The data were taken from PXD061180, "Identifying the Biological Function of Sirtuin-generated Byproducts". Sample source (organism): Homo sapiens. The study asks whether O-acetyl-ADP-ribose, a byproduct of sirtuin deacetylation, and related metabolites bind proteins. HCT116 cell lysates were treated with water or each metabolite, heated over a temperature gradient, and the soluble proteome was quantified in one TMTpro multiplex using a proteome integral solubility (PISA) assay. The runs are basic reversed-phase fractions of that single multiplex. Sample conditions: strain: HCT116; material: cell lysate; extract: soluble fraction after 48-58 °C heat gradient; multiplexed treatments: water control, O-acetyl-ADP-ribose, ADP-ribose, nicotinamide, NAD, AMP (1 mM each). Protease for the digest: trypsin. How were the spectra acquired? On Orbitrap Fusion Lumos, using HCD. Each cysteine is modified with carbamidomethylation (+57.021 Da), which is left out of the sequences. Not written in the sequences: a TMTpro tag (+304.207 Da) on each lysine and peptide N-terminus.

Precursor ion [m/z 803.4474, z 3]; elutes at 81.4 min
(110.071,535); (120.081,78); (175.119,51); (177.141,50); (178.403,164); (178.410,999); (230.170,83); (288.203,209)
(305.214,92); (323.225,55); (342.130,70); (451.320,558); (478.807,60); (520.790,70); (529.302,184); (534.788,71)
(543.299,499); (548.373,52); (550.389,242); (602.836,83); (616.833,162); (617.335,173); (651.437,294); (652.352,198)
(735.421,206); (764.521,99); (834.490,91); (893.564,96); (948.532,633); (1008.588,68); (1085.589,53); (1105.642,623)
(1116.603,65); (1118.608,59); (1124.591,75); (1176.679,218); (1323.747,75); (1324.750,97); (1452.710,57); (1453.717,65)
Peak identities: none made
Peptide candidates: unknown
Observed mass: 2407.320 Da